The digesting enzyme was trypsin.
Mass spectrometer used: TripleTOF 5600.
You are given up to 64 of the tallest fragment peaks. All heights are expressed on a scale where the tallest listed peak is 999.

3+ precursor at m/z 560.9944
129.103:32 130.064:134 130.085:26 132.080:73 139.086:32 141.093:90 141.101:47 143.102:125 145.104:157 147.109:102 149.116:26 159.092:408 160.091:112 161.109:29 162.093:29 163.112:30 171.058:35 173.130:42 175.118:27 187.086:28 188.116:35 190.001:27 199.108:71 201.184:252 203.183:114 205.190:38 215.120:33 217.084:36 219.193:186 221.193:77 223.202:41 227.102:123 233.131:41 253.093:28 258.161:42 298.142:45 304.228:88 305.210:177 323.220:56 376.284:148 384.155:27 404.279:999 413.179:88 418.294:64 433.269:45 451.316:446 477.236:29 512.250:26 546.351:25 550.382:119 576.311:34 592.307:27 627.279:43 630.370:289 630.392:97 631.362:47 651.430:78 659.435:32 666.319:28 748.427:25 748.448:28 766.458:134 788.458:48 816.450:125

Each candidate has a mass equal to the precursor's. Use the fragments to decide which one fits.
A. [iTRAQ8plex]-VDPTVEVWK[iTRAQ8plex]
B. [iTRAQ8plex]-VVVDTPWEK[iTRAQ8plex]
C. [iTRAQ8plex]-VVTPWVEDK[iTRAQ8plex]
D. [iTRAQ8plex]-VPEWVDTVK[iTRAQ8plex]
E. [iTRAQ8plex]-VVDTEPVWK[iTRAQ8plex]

D, sequence [iTRAQ8plex]-VPEWVDTVK[iTRAQ8plex]. Ion types: b and y; matched: 2 for A, 2 for B, 2 for C, 8 for D and 2 for E.

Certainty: 0.99
Peak identities: y1 451.316; y2 550.382; y3 651.430; y4 766.458; y5++ 433.269; b1 404.279; b3 630.370; b4 816.450; y4-H2O 748.448; a1 376.284; a4 788.458; int PE-CO 199.108; int PE 227.102; int PEW 413.179; int PEWV 512.250; immonium W 159.092; tag ion 305.210